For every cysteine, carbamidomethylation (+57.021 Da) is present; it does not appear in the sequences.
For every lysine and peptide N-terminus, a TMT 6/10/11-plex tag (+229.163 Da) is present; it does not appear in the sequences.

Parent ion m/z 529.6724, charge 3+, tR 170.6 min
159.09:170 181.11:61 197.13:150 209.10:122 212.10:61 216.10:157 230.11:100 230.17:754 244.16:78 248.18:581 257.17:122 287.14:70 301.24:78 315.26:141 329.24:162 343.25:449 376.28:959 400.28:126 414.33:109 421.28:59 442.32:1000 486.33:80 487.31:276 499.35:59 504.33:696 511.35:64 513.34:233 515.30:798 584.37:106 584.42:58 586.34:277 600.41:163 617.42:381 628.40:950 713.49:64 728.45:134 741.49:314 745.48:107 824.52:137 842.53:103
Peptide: IERTLQIQK
ID confidence: 0.98
Mods: only the fixed ones; Chemical formula: C65[13C]8H129N17[15N]2O19; Calculated mass: 1585.9921 Da; Bond coverage: 6 of 8; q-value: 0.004; Observed mass: 1585.995 Da; Residues whose order the peaks leave open: E2-R3, T4-L5
Assignments:
- y1, 376.28
- y2, 504.33
- y3, 617.42
- y4, 745.48
- b1, 343.25
- b3, 628.40
- b5, 842.53
- y2-H2O, 486.33
- y2-NH3, 487.31
- y2-NH3^2+, 244.16
- y4-NH3, 728.45
- b5-H2O, 824.52
- a1, 315.26
- a3, 600.41
- whole tag, 230.17

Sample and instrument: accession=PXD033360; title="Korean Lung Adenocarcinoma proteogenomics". This one is from Homo sapiens. For digestion, trypsin was used. Instrument used: Q Exactive. Fragmentation used: HCD.